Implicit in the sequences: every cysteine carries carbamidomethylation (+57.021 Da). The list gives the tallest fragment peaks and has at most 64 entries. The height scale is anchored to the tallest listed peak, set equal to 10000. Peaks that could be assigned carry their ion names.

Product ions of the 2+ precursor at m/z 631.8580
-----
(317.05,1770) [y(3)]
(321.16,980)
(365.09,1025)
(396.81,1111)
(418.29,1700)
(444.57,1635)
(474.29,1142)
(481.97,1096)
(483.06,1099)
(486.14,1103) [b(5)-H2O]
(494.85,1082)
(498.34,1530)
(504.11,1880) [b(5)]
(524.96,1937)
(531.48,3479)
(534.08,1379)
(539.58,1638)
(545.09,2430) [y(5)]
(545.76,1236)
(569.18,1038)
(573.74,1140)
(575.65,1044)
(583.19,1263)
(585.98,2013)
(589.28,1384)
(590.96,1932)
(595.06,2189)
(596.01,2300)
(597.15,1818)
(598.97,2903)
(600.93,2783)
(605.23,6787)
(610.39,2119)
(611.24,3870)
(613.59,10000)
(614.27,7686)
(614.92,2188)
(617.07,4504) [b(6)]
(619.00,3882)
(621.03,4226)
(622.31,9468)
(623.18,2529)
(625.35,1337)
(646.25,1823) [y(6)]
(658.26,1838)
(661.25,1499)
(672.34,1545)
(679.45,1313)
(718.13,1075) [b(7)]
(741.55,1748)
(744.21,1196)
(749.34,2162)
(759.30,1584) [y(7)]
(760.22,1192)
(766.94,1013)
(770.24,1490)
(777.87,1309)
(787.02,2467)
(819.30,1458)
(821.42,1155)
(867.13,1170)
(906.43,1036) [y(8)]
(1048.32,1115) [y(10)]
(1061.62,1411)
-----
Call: TLAAFLTN[+0.9840]LAAR (0.95)
Monoisotopic mass: 1261.7030 Da
Intensity explained: 13%
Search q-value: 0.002
Protein match: Cytosol aminopeptidase (A0A220K8P1)
Neutral mass: 1261.701 Da

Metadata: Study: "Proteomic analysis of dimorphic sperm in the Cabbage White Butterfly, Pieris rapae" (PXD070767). Sample origin: Pieris rapae rapae. Sperm from ejaculatory duct separated by panning in PBS with protease inhibitor, pelleted; tryptic peptides on 50 cm PepMap C18, 240 min gradient, Orbitrap Fusion Lumos DDA positive mode, CID MS2; label-free quantification in Proteome Discoverer 2.4. Sample details: health: wild-caught adult male. Cleaved with trypsin. MS/MS on Orbitrap Fusion Lumos, fragmentation by CID. Low-resolution MS/MS; allow 0.5 m/z on fragment masses.